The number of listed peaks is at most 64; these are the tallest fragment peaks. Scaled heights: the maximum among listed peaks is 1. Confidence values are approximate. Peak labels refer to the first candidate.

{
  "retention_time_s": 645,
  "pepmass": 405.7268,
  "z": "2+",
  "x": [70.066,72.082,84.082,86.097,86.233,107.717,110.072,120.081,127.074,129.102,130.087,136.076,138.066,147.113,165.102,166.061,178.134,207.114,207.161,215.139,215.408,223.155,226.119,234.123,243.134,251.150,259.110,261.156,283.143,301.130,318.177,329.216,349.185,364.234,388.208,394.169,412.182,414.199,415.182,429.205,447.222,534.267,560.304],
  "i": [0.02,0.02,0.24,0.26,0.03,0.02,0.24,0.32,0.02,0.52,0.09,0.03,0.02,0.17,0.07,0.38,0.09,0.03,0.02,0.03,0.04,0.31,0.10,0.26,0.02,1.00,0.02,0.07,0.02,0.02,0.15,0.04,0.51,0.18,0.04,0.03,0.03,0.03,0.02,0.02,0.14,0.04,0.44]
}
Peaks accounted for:
147.113: y1
261.156: y2
318.177: y3
447.222: y4
560.304: y5
349.185: y6++
251.150: b2
364.234: b3
129.102: y1-H2O
130.087: y1-NH3
429.205: y4-H2O
223.155: a2
215.139: LE-CO internal
243.134: LE internal
414.199: LEGN internal
84.082: immonium K-NH3
86.097: immonium L/I
110.072: immonium H
Peptide matches: {"LHLEGNK": "99%"}
PTMs: none; Molecular formula: C35H59N11O11; Backbone bonds with an ion: 6 of 6; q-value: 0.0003; Protein's organism: Homo sapiens; Residues the ladder does not order: none

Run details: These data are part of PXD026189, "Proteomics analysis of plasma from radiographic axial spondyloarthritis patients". The sample was taken from Homo sapiens. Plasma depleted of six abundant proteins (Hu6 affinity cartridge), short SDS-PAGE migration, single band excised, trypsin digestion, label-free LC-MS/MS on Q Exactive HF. Recorded for this sample: material: depleted plasma; treatment: adalimumab; clinical group: axial spondyloarthritis, non-responder. Digestion was done with trypsin. Measurements were performed with Q Exactive HF as the instrument.